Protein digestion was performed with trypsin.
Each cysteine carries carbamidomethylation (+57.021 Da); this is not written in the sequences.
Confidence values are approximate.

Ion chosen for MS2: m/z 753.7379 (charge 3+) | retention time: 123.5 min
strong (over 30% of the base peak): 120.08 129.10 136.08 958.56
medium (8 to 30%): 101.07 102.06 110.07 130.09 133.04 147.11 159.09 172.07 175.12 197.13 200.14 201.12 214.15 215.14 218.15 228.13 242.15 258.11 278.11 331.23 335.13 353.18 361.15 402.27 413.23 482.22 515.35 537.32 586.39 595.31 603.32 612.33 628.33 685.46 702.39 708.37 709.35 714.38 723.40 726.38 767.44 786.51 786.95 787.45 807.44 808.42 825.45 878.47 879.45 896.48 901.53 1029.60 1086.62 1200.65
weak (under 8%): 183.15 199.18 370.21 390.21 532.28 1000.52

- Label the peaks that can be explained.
  147.11 y1, 218.15 y2, 331.23 y3, 402.27 y4, 515.35 y5, 586.39 y6, 685.46 y7, 786.51 y8, 901.53 y9, 958.56 y10, 1029.60 y11, 1086.62 y12, 1200.65 y13, 242.15 b2, 370.21 b3, 612.33 b5, 726.38 b6, 825.45 b7, 896.48 b8, 129.10 y1-H2O, 130.09 y1-NH3, 200.14 y2-H2O, 201.12 y2-NH3, 1000.52 y20-H2O++, 353.18 b3-NH3, 482.22 b4-NH3, 595.31 b5-NH3, 708.37 b6-H2O, 709.35 b6-NH3, 807.44 b7-H2O, 808.42 b7-NH3, 878.47 b8-H2O, 879.45 b8-NH3, 101.07 a1, 214.15 a2, 172.07 int(NG), 228.13 int(LN), 258.11 int(QE), 278.11 int(YN), 335.13 int(YNG), 102.06 immonium E, 136.08 immonium Y

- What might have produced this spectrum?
  QLQELNVAYNGAGDTVALALAK (confidence 99%)

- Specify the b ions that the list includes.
  b2, b3, b5, b6, b7 and b8.

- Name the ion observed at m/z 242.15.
  Identity of m/z 242.15: b2 - the first 2 residues (QL), charge 1+.

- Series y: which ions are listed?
  y1, y2, y3, y4, y5, y6, y7, y8, y9, y10, y11, y12 and y13.

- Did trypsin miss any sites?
  No site was missed.